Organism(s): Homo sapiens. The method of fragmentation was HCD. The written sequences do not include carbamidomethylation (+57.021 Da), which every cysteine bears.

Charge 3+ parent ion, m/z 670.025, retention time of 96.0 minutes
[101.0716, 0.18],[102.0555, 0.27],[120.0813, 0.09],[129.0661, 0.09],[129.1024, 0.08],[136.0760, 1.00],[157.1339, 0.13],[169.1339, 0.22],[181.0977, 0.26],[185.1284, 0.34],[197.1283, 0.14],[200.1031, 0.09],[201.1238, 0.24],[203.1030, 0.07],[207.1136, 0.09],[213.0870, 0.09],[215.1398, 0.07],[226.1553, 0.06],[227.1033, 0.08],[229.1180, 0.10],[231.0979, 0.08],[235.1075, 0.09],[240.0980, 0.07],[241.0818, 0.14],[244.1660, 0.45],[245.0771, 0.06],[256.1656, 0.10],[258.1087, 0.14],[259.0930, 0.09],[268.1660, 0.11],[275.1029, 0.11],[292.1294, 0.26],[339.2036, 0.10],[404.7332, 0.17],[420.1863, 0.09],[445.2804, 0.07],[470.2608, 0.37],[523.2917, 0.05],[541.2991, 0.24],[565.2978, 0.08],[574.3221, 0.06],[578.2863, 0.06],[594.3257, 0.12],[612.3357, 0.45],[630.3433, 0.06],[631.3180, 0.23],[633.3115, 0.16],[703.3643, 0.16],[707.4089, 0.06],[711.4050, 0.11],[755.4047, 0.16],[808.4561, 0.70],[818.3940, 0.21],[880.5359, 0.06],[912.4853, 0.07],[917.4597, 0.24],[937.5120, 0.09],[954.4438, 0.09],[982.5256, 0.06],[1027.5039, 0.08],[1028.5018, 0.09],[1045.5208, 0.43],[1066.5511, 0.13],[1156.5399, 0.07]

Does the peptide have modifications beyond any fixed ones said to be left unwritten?
No reportable modification.

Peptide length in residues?
It contains 20 residues.

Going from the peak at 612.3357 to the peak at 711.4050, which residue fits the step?
The interval measures 99.0693 and matches valine (V), residue mass 99.0684.

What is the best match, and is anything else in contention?
IAAATTTLAQEEPVAAPEPK
ID confidence: 0.99

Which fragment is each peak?
808.46 y8, 244.17 y2, 612.34 y6, 470.26 y4, 185.13 b2, 102.06 immonium E, 541.30 y5, 101.07 immonium Q, 404.73 y8^2, 157.13 a2, 1066.55 y10, 594.33 y6-H2O, 711.41 y7, 268.17 internal-PVA, 256.17 b3, 339.20 internal-PVAA, 129.10 y1-H2O, 565.30 internal-PVAAPE, 630.34 b7, 226.16 y2-H2O, 523.29 y5-H2O

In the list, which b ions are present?
b2, b3 and b7.

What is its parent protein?
Serine/arginine repetitive matrix protein 1 (SRRM1, Q8IYB3), residues 850 to 869.

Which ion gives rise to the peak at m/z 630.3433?
The peak at m/z 630.3433 is b7: the first 7 residues (IAAATTT), charge 1+.

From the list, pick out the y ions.
y2, y4, y5, y6, y7, y8 and y10.